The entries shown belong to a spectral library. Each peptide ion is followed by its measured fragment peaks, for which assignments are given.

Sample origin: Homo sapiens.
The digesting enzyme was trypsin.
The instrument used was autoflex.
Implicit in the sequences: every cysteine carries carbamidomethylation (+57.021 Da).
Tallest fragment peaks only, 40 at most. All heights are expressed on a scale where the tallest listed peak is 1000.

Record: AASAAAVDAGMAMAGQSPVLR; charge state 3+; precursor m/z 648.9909
1082.569/116,
1034.485/166,
1029.552/172 "y10",
987.451/121 "b12",
980.480/135,
963.531/163,
959.524/319,
958.514/193 "y9",
954.520/1000,
953.515/658,
932.432/115,
872.398/298,
861.458/269,
852.376/252,
851.435/208,
851.370/168,
834.503/165,
834.484/132,
827.469/615 "y8",
785.375/264 "b10",
773.326/715,
767.368/158 "b10-H2O",
756.436/839 "y7",
699.411/207 "y6",
671.407/138,
663.339/149,
660.815/140,
657.319/127 "b8",
640.287/111,
571.354/325 "y5",
539.768/117,
535.287/107,
532.785/183,
530.319/103,
484.319/281 "y4",
446.171/149,
443.223/101 "b6",
433.207/119,
283.136/129 "b4-H2O",
215.143/125
ID confidence: secure